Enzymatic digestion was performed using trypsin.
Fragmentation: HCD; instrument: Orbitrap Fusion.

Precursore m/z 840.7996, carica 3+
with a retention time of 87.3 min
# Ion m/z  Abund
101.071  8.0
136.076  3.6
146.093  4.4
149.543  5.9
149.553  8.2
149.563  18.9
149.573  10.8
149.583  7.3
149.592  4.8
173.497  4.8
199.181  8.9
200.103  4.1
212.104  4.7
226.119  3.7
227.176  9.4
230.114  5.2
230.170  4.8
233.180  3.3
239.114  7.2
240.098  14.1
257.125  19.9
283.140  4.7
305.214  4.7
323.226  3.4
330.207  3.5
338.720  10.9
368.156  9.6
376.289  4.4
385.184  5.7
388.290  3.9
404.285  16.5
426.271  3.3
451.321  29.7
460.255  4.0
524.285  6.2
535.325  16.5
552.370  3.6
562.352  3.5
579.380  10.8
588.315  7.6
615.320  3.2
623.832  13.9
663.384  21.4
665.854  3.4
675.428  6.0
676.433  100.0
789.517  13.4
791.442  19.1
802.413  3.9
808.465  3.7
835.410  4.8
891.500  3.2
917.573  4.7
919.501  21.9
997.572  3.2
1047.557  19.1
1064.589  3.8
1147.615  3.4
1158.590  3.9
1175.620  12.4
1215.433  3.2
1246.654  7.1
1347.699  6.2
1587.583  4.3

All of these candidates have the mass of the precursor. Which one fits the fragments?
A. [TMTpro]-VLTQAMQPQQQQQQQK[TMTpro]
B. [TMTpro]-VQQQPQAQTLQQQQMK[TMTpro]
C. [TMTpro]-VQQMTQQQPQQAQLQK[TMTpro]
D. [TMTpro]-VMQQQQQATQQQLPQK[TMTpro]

Choose D, [TMTpro]-VMQQQQQATQQQLPQK[TMTpro]. Counting the matched b and y ions gives 3 for A, 2 for B, 4 for C and 15 for D.

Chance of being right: 0.99
Fragment matches: y(1) = 451.321; y(2) = 579.380; y(3) = 676.433; y(3)++ = 338.720; y(4) = 789.517; y(5) = 917.573; b(1) = 404.285; b(2) = 535.325; b(3) = 663.384; b(4) = 791.442; b(5) = 919.501; b(6) = 1047.557; b(7) = 1175.620; b(8) = 1246.654; b(9) = 1347.699; y(2)-NH3 = 562.352; y(3)-NH3++ = 330.207; b(7)-NH3 = 1158.590; a(1) = 376.289; a(5) = 891.500; QA internal = 200.103; TQ-H2O internal = 212.104; PQ internal = 226.119; TQ internal = 230.114; QQ internal = 257.125; QQQ internal = 385.184; Imm-Q = 101.071; intact tag = 305.214